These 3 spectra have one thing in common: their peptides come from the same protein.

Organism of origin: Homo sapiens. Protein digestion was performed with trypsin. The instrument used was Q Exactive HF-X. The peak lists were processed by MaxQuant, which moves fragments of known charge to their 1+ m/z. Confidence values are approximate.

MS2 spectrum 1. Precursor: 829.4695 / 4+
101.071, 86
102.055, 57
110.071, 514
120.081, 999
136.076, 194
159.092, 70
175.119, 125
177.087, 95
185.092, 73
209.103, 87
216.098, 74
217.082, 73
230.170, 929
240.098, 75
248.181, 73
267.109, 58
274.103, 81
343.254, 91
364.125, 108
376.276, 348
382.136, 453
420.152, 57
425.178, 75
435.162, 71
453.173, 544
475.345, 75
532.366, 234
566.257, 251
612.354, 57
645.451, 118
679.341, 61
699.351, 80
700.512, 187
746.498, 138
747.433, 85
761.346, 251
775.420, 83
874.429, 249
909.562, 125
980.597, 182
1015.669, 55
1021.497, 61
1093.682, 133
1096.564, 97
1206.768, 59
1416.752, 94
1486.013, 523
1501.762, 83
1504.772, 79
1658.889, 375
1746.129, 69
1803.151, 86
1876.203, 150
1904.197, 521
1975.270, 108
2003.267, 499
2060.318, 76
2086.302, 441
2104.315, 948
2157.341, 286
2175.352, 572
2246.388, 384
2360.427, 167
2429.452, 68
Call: [TMT6plex]-LK[TMT6plex]PAFIK[TMT6plex]PYGTVTAANSSFLTDGASA
P(correct): 99%
What each peak is: 120.081 is immonium F | 136.076 is immonium Y | 177.087 is y2 | 216.098 is int. GAS | 217.082 is int. TD | 230.170 is cleaved tag | 274.103 is int. TDG | 343.254 is b1 | 700.512 is b2 | 1015.669 is b5 | 1486.013 is b7 | 1746.129 is b9 | 1803.151 is b10 | 1876.203 is a11 | 1904.197 is b11 | 1975.270 is a12 | 2003.267 is b12 | 2086.302 is b13-H2O | 2104.315 is b13 | 2157.341 is b14-H2O | 2175.352 is b14 | 2246.388 is b15 | 2360.427 is b16 | 2429.452 is b17-H2O

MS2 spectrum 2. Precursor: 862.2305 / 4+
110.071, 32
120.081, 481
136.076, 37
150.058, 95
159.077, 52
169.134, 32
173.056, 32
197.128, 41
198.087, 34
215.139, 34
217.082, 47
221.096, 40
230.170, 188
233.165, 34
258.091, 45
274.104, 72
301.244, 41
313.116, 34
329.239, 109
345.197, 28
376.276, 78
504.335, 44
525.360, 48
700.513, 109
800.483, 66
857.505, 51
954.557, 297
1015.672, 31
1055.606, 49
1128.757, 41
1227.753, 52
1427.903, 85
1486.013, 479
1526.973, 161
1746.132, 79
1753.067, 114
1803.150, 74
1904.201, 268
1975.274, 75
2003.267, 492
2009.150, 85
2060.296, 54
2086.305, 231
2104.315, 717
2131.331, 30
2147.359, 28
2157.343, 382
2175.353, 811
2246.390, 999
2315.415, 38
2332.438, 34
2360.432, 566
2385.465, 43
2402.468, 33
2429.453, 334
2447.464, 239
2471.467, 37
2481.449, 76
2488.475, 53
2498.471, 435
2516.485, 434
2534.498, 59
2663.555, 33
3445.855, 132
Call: [TMT6plex]-LK[TMT6plex]PAFIK[TMT6plex]PYGTVTAANSSFLTDGASAM
P(correct): 99%
What each peak is: 120.081 is immonium F | 136.076 is immonium Y | 150.058 is y1 | 159.077 is int. GT | 173.056 is int. DG | 197.128 is int. LT-H2O | 215.139 is int. LT | 217.082 is int. TD | 221.096 is y2 | 230.170 is cleaved tag | 274.104 is int. TDG | 700.513 is b2 | 1015.672 is b5 | 1128.757 is b6 | 1486.013 is b7 | 1746.132 is b9 | 1803.150 is b10 | 1904.201 is b11 | 1975.274 is a12 | 2003.267 is b12 | 2086.305 is b13-H2O | 2104.315 is b13 | 2147.359 is a14 | 2157.343 is b14-H2O | 2175.353 is b14 | 2246.390 is b15 | 2332.438 is a16 | 2360.432 is b16 | 2429.453 is b17-H2O | 2447.464 is b17 | 2516.485 is b18-H2O | 2534.498 is b18 | 2663.555 is b19-H2O

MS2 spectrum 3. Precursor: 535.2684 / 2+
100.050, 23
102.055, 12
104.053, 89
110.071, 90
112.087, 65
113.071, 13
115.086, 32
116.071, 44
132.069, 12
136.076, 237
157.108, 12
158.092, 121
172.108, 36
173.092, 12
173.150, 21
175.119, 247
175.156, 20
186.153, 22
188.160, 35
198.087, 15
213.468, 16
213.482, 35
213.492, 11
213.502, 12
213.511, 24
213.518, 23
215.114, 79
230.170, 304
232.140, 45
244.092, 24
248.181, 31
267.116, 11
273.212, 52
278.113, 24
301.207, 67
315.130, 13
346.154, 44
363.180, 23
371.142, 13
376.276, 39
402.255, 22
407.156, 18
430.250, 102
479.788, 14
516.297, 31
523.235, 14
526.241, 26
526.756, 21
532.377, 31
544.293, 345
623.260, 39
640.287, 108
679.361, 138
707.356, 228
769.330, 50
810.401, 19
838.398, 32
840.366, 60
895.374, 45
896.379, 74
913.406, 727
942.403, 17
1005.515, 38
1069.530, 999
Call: [TMT6plex]-AENYMGR
P(correct): 99%
What each peak is: 102.055 is immonium E | 104.053 is immonium M | 112.087 is immonium R-NH3 | 136.076 is immonium Y | 157.108 is y1-H2O | 158.092 is y1-NH3 | 175.119 is y1 | 215.114 is y2-NH3 | 230.170 is cleaved tag | 232.140 is y2 | 273.212 is a1 | 301.207 is b1 | 346.154 is y3-NH3 | 363.180 is y3 | 402.255 is a2 | 407.156 is int. ENY | 430.250 is b2 | 516.297 is a3 | 526.241 is y4 | 526.756 is parent-NH3 2+ | 544.293 is b3 | 623.260 is y5-NH3 | 640.287 is y5 | 679.361 is a4 | 707.356 is b4 | 769.330 is y6 | 810.401 is a5 | 838.398 is b5 | 1069.530 is parent

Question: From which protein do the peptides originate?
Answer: Trifunctional enzyme subunit beta, mitochondrial (HADHB, P55084).

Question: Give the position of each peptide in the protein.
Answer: LKPAFIKPYGTVTAANSSFLTDGASA (292-317), LKPAFIKPYGTVTAANSSFLTDGASAM (292-318), AENYMGR (399-405).

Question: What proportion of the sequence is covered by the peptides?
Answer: Residue count: 34 covered of 474 total (7%).